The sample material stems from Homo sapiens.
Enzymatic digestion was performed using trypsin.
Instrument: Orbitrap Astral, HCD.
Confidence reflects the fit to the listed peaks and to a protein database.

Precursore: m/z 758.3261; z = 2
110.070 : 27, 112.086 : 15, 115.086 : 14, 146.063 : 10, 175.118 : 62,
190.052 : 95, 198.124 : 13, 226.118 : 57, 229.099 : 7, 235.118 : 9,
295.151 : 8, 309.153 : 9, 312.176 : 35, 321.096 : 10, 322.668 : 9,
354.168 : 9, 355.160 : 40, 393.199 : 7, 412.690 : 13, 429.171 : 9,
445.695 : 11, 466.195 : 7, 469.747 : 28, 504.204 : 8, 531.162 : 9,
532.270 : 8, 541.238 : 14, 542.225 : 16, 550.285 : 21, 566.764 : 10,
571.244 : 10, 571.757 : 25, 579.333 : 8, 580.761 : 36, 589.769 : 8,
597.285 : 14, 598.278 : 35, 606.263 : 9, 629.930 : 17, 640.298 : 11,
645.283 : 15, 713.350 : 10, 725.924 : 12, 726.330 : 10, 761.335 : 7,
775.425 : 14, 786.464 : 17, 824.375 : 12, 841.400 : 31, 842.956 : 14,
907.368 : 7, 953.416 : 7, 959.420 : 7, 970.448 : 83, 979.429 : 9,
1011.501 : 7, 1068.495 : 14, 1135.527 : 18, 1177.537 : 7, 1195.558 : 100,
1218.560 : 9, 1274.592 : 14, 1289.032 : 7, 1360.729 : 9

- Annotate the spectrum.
  110.070 imm H; 112.086 imm R-NH3; 175.118 y1; 190.052 b1; 198.124 internal-PQ-CO; 226.118 internal-PQ; 229.099 internal-MP; 295.151 y2-NH3; 312.176 y2; 321.096 b2; 355.160 internal-PQE; 412.690 y6-NH3++; 532.270 y4-H2O; 541.238 y8-NH3++; 550.285 y4; 589.769 y9-NH3++; 598.278 y9++; 713.350 y5; 726.330 p-CH4SO++; 824.375 y6-NH3; 841.400 y6; 953.416 y7-NH3; 970.448 y7; 1177.537 y9-H2O; 1195.558 y9

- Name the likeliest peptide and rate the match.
  (ac)-M(ox)MPQEQYTHHR (0.90); (ac)-MM(ox)PQEQYTHHR (0.05)

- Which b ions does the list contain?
  b1 and b2.